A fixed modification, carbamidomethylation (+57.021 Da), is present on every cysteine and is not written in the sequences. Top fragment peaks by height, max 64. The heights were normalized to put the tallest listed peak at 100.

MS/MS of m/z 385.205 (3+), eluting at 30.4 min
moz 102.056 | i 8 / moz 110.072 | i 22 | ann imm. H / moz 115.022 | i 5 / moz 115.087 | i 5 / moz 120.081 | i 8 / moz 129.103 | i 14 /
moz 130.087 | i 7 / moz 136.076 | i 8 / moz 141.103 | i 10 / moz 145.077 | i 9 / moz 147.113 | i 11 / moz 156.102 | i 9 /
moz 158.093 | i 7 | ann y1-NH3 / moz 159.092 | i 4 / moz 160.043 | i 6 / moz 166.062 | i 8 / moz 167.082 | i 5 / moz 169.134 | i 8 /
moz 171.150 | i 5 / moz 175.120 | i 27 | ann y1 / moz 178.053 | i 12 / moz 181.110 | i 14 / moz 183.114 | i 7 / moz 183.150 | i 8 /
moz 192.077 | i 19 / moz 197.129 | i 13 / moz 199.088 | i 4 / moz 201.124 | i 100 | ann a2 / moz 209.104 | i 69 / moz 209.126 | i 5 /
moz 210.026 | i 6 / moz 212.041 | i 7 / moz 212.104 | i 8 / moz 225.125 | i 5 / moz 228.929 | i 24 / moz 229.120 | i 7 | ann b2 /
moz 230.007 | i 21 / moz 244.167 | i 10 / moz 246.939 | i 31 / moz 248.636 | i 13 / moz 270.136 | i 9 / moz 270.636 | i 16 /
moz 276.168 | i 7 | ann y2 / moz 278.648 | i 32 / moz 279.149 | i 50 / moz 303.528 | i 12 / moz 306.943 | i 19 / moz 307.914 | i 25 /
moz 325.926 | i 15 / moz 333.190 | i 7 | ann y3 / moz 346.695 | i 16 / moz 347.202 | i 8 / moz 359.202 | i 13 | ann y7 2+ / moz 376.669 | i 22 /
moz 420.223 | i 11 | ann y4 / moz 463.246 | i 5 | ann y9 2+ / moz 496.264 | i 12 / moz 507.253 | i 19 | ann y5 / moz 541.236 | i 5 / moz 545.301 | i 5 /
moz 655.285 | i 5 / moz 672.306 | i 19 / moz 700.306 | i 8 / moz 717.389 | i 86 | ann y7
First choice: DIAHPISSGTR
How sure: 99%
Also possible: -
Modifications: none
Molecular formula: C48H80N16O17
Theoretical neutral mass: 1152.5887 Da
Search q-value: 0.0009
Observed mass: 1152.593 Da

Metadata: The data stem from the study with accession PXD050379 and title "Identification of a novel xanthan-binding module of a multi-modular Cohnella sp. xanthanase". Organism: Cohnella sp. Recorded for this sample: strain: 56 VKM B-36720; genome: JAZDQE000000000; material: culture supernatant (secretome); extract: in-gel tryptic digest. The protein sample was treated with trypsin for digestion. Fragmentation was carried out by HCD, with Q Exactive HF as the instrument.